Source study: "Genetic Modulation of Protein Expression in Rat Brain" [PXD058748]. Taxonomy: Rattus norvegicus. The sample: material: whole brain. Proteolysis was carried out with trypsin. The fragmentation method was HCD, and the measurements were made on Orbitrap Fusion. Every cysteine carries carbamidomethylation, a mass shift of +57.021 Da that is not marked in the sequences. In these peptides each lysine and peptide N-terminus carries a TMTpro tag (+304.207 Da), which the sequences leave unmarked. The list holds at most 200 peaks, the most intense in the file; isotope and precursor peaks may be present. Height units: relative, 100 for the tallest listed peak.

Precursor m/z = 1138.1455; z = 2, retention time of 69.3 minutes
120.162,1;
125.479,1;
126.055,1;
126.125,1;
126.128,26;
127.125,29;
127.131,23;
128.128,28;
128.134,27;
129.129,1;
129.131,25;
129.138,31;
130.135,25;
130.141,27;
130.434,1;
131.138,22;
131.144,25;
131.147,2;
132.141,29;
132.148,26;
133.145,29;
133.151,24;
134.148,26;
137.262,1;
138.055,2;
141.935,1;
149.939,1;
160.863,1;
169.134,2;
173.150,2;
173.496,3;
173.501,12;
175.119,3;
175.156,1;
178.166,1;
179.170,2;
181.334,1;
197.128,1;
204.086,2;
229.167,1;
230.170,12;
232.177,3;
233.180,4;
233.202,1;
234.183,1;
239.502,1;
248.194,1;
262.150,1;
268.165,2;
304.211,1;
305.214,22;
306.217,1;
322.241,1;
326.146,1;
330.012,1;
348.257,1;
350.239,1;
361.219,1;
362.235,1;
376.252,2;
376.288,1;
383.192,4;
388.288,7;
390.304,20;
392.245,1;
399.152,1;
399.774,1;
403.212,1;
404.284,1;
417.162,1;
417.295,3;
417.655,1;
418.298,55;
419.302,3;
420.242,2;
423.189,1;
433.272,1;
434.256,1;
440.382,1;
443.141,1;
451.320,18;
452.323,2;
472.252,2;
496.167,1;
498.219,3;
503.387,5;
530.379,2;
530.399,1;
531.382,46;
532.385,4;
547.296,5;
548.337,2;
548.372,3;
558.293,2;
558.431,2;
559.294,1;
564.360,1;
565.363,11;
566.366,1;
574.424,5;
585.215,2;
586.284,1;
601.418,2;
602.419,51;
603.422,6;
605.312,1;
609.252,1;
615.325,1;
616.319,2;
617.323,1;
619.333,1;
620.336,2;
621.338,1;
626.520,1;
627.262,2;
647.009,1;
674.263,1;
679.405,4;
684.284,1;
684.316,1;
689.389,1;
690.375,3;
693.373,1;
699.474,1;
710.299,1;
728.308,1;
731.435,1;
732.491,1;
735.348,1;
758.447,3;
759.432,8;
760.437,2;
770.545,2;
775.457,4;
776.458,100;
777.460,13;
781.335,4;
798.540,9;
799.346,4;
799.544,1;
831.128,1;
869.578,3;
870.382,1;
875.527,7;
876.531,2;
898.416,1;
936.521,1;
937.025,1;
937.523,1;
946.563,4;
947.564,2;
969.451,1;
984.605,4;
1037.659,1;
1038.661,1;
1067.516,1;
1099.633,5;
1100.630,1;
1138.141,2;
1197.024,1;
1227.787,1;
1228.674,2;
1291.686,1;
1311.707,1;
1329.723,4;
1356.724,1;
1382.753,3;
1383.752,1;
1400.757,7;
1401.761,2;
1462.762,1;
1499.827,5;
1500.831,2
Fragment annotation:
y1 +K 451.32
y2 +N 565.36
y3 +N 679.41
y4 +P 776.46
y5 +V 875.53
y6 +A 946.56
y9 +DET 1291.69
b1 +L 418.30
b2 +I 531.38
b3 +A 602.42
b4 +P 699.47
b5 +V 798.54
b6 +A 869.58
b7 +D 984.61
b8 +D 1099.63
b9 +E 1228.67
b10 +T 1329.72
b11 +A 1400.76
b12 +V 1499.83
y2-NH3 548.34
y4-H2O 758.45
y4-NH3 759.43
b10-H2O 1311.71
b11-H2O 1382.75
a1 390.30
a2 503.39
a3 574.42
a5 770.55
p^2 1138.14
internal PV-CO 169.13
internal PV 197.13
internal APV 268.17
internal PNN 326.15
internal PVAD 383.19
internal DETA 417.16
internal PVADD 498.22
internal PVADDE 627.26
cleaved tag 305.21
tag reporter 126.13
tag reporter 126.13
tag reporter 127.13
tag reporter 127.13
tag reporter 128.13
tag reporter 128.13
tag reporter 129.13
tag reporter 129.13
tag reporter 129.14
tag reporter 130.14
tag reporter 130.14
tag reporter 131.14
tag reporter 131.14
tag reporter 131.15
tag reporter 132.14
tag reporter 132.15
tag reporter 133.15
tag reporter 133.15
tag reporter 134.15
cleaved tag M+1 306.22
b1 M+1 419.30
y1 M+1 452.32
b2 M+1 532.39
y2 M+1 566.37
b3 M+1 603.42
y4-NH3 M+1 760.44
y4 M+1 777.46
b5 M+1 799.54
y5 M+1 876.53
y6 M+1 947.56
b8 M+1 1100.63
b11-H2O M+1 1383.75
b11 M+1 1401.76
b12 M+1 1500.83
Top hit: LIAPVADDETAVPNNK - confident
PTMs: only the fixed ones
Molecular formula: C88[13C]14H169N21[15N]4O32
Calculated mass: 2274.2717 Da
Error: +2.1 ppm
Cleavages seen: 15 of 15
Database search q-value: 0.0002
From protein: L-lactate dehydrogenase B chain (Ldhb, P42123)
Position in protein: 8-23
Taxon: Rattus norvegicus
Order not fixed by the main ion series: none